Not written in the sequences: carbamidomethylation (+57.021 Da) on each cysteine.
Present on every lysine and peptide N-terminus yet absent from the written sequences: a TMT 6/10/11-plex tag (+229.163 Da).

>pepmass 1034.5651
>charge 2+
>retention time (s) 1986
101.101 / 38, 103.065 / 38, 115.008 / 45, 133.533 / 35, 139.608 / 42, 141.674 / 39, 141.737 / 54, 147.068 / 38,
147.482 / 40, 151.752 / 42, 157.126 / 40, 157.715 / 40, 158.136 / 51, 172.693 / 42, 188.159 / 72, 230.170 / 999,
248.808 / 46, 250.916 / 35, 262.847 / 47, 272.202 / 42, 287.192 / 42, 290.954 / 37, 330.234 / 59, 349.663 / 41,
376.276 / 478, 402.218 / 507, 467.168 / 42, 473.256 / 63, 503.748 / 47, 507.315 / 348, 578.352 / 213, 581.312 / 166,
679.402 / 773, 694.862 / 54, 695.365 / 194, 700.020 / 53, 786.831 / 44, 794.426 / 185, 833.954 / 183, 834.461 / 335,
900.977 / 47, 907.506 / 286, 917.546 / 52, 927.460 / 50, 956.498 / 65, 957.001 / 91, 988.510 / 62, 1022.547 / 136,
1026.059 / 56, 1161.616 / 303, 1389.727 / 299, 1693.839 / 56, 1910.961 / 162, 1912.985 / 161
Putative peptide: GDASKEDIDTAMK - 0.99
Modified residues: only the fixed ones; Calculated monoisotopic mass: 2067.1127 Da; Precursor mass error: +1.4 ppm; Explained intensity: 75%; Bond coverage: 11 of 12; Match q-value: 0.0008; From protein: Hydroxyacyl-coenzyme A dehydrogenase, mitochondrial (Hadh, Q61425)
Labelled peaks:
| m/z | ion |
|---|---|
| 230.170 | cleaved tag |
| 287.192 | b1 |
| 376.276 | y1 |
| 402.218 | b2 |
| 473.256 | b3 |
| 507.315 | y2 |
| 578.352 | y3 |
| 581.312 | b7²⁺ |
| 679.402 | y4 |
| 695.365 | b9²⁺ |
| 794.426 | y5 |
| 833.954 | y11²⁺ |
| 834.461 | y11²⁺ iso1 |
| 907.506 | y6 |
| 917.546 | b5 |
| 1022.547 | y7 |
| 1026.059 | p-NH3²⁺ |
| 1161.616 | b7 |
| 1389.727 | b9 |

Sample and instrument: Species of origin: Mus musculus. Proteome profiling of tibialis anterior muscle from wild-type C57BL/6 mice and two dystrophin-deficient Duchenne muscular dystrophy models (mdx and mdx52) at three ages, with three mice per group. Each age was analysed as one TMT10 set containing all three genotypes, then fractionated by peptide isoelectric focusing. Conditions of this sample: strain: C57BL/6 background; material: tibialis anterior muscle; health: mixed: healthy and Duchenne muscular dystrophy models; time: 80 weeks of age; multiplexed genotypes: wild type, mdx, mdx52 (3 mice each); fraction: IEF fraction 30. Enzyme: trypsin. Measured on Q Exactive (HCD).